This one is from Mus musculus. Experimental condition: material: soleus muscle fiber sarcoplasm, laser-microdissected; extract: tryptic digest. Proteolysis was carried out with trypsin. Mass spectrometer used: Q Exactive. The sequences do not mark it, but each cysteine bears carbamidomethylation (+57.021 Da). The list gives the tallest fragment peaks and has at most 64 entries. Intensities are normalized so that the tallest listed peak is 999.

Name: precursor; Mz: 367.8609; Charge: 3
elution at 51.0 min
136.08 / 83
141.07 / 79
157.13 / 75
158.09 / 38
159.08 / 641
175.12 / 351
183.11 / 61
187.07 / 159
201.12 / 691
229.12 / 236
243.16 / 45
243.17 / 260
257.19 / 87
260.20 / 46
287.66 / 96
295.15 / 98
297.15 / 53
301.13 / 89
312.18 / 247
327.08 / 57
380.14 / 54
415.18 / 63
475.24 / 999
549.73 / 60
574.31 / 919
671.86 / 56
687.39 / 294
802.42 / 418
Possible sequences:
- DALDIVYHR (high)
Mods: none | Formula: C49H76N14O15 | Monoisotopic mass: 1100.5615 Da | Precursor error: -0.5 ppm | Matched intensity: 85% | Backbone bonds with an ion: 7 of 8 | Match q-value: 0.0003
Peak annotations:
136.08 → immonium Y
158.09 → y1-NH3
159.08 → a2
175.12 → y1
187.07 → b2
201.12 → internal LD-CO
229.12 → internal LD
287.66 → y4++
295.15 → y2-NH3
301.13 → internal YH
312.18 → y2
415.18 → b4
475.24 → y3
574.31 → y4
687.39 → y5
802.42 → y6